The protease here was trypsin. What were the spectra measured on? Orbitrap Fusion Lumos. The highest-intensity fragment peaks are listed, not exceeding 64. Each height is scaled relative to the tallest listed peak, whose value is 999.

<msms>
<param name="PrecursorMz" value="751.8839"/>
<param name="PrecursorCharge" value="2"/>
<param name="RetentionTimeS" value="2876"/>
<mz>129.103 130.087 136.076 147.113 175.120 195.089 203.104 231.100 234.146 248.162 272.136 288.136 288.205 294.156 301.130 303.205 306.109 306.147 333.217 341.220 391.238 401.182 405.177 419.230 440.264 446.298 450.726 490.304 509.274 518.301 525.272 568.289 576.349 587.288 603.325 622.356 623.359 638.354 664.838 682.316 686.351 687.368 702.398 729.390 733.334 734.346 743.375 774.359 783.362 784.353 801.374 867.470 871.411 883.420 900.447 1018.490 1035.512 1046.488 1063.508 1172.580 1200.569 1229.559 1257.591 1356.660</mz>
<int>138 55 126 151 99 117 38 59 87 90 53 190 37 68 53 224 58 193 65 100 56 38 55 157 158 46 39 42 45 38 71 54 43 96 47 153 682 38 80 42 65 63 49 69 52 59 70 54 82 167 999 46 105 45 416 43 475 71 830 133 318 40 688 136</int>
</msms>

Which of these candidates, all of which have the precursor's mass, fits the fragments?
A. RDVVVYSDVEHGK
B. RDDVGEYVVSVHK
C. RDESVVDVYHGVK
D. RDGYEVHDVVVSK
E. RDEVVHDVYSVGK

Candidate C. Matching b and y ions: 3 for A, 4 for B, 16 for C, 5 for D and 6 for E.

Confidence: very strong, 99%
Identified fragments:
y1-H2O+	129.103
y1-NH3+	130.087
immonium Y	136.076
y1+	147.113
HG internal	195.089
b2+	272.136
HGV internal	294.156
YH internal	301.130
y3+	303.205
b3+	401.182
y4+	440.264
b8++	450.726
b5+	587.288
y5+	603.325
y12-H2O++	664.838
b6+	686.351
y6+	702.398
precursor-NH3++	743.375
b7-H2O+	783.362
b7-NH3+	784.353
b7+	801.374
b8-NH3+	883.420
b8+	900.447
a9+	1035.512
b9-NH3+	1046.488
b9+	1063.508
a10+	1172.580
b10+	1200.569
b11+	1257.591
b12+	1356.660